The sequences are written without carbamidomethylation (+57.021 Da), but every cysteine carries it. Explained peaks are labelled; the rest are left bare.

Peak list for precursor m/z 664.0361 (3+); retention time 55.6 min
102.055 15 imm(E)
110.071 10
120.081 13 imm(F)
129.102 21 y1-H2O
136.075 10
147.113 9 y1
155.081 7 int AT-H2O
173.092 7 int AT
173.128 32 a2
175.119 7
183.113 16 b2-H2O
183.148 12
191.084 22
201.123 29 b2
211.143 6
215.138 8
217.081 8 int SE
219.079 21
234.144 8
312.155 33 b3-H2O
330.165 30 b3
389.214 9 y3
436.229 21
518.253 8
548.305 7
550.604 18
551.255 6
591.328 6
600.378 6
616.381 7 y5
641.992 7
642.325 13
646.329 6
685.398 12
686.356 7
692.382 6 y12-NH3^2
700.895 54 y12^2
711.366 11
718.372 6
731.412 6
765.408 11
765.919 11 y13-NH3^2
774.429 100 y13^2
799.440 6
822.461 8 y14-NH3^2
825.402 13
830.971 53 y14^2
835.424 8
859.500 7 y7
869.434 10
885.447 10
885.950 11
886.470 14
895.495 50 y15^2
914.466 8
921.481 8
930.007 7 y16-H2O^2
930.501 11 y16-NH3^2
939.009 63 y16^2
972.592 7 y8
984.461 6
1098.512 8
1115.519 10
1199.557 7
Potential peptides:
1. LSELFATQQLKDKVNQK, probability 99%
Elemental formula: C88H148N24O28; Calculated mass: 1989.0895 Da; Matched intensity: 62%; Bond coverage: 10 of 16; Order taken from the database: A6-Q9, K11-D12, K13-V14, N15-Q16
Probable co-eluting peptide: M[Oxidation]ATIDKLTNDGTYSNLSK, charge 3, m/z 663.32; its peaks: 219.08 b2, 234.14 y2, 548.31 y5, 711.37 y6, 869.43 y8, 984.46 y9, 1098.51 y10, 1199.56 y11

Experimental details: The protein sample was treated with trypsin for digestion. The instrument was Orbitrap Exploris 480, and the fragmentation method was HCD.